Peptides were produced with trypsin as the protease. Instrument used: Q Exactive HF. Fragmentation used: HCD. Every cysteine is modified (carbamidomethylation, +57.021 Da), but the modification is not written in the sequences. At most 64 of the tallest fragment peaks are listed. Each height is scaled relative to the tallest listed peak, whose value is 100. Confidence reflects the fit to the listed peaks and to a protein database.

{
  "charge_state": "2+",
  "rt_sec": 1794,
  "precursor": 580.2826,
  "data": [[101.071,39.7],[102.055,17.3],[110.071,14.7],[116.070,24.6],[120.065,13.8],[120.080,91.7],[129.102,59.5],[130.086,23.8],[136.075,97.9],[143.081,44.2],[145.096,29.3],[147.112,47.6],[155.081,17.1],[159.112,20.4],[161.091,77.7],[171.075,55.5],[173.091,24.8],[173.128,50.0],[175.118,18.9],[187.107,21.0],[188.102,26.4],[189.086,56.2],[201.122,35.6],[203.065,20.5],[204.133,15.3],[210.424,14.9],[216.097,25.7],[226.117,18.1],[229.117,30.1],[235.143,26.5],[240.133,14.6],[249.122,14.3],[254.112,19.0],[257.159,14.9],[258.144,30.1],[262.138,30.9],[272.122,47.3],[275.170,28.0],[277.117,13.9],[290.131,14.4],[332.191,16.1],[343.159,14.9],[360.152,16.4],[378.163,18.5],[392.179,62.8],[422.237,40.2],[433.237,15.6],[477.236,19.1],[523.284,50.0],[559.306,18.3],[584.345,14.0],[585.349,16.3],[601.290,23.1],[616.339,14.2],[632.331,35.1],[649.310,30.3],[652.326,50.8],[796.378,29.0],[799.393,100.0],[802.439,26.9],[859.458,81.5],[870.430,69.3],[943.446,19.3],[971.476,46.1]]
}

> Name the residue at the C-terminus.
Lysine, symbol K.

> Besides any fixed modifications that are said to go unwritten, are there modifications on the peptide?
No modifications to list.

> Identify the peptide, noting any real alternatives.
TSTAFETFQK
Est. probability: 0.99
Next best: none found

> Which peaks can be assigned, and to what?
101.071 → Q immonium
102.055 → E immonium
120.080 → F immonium
129.102 → y1-H2O
130.086 → y1-NH3
145.096 → internal TA-CO
147.112 → y1
155.081 → internal TA-H2O
161.091 → a2
171.075 → b2-H2O
173.091 → internal TA
189.086 → b2
249.122 → internal TF
257.159 → y2-H2O
258.144 → y2-NH3
262.138 → a3
272.122 → b3-H2O
275.170 → y2
277.117 → internal FE
290.131 → b3
343.159 → b4-H2O
360.152 → internal FET-H2O
378.163 → internal FET
422.237 → y3
477.236 → y8-H2O++
523.284 → y4
652.326 → y5
799.393 → y6
870.430 → y7
971.476 → y8

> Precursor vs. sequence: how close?
Error -4.4 ppm vs. calculated m/z 580.2851.

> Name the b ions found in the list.
b2 and b3.